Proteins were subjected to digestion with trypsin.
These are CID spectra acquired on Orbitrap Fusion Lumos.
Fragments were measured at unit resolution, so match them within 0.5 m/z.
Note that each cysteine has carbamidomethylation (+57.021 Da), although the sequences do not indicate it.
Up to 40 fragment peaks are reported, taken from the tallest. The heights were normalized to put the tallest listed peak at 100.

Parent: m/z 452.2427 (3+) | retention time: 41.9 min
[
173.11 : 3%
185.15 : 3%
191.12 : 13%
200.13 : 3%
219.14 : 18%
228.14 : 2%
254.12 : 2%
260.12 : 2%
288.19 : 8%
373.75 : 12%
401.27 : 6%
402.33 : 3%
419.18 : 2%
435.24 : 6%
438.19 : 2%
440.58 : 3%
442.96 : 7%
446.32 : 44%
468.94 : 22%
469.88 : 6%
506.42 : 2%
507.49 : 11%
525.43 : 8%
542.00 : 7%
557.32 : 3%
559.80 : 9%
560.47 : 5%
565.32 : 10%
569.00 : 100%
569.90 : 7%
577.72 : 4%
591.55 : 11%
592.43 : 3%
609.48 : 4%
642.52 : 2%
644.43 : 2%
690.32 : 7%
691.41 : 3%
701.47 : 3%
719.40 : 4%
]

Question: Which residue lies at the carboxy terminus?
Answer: R, arginine.

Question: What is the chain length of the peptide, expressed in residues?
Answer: 12 amino acid residues.

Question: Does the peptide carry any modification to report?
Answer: Negative.

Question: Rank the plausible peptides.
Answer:
1) AFSLPAHDVELR | 99%

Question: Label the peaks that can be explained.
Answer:
191.12 → a(2)
219.14 → b(2)
288.19 → y(2)
373.75 → y(10)-H2O³⁺
401.27 → b(4)-H2O
419.18 → b(4)
446.32 → prec-H2O³⁺
468.94 → y(8)²⁺
559.80 → y(10)-H2O²⁺
569.00 → y(10)²⁺

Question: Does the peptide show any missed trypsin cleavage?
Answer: The peptide contains none.

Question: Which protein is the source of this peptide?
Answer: Aldolase (L860_06580, A0A9X5R138), residues 50 to 61; the same sequence is also encoded elsewhere (other genes: 1).